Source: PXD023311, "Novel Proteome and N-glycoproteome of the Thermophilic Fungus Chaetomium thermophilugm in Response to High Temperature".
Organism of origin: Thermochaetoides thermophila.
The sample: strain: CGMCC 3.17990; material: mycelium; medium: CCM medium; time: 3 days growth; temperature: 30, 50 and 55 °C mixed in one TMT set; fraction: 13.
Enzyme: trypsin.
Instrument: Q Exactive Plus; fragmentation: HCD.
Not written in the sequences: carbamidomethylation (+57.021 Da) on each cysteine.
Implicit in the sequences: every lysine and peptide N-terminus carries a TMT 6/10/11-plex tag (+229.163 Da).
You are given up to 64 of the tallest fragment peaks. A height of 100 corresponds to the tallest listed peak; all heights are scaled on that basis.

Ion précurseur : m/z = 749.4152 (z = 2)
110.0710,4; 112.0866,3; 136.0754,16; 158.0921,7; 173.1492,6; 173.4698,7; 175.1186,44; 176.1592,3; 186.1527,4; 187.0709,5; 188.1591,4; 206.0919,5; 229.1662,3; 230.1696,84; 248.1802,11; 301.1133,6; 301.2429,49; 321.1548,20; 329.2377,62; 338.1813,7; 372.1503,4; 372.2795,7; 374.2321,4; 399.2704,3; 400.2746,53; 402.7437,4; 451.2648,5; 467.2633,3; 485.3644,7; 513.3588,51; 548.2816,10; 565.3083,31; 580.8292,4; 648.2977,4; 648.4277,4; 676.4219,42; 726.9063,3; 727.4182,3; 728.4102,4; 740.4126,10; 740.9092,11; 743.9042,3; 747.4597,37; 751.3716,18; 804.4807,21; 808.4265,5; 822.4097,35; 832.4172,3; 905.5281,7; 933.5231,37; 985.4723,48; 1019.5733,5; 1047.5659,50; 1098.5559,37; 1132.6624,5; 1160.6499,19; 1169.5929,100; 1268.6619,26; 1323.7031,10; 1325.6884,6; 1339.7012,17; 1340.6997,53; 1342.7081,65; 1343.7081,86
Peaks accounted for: 1169.5929 y10 | 230.1696 whole tag | 329.2377 b1 | 400.2746 b2 | 513.3588 b3 | 1047.5659 b8 | 301.2429 a1 | 985.4723 y8 | 175.1186 y1 | 676.4219 b4 | 747.4597 b5 | 1098.5559 y9 | 933.5231 b7 | 822.4097 y7 | 565.3083 y4 | 804.4807 b6 | 321.1548 y2-NH3 | 1160.6499 b9 | 751.3716 y6 | 136.0754 Imm-Y | 740.9092 p-NH3++ | 740.4126 p-H2O++ | 1323.7031 b10 | 548.2816 y4-NH3 | 485.3644 a3 | 158.0921 y1-NH3 | 372.2795 a2 | 338.1813 y2 | 905.5281 a7 | 301.1133 GEN internal | 187.0709 GE internal | 451.2648 y3 | 1019.5733 a8 | 648.4277 a4 | 372.1503 AGEN internal | 112.0866 Imm-R-NH3
Proposed sequence: VALYAGENIYR 99%
Modifications: only the fixed ones
Chemical formula: C66[13C]4H109N16[15N]O19
Calculated mass: 1496.8190 Da
Error: -2.1 ppm
Cleavages seen: 10 of 10
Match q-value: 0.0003
Protein: Protein phosphatase 2C homolog 2 (CTHT_0050940, G0SD91)
Residues: 75-85
Measured neutral mass: 1496.816 Da
Order not fixed by the main ion series: none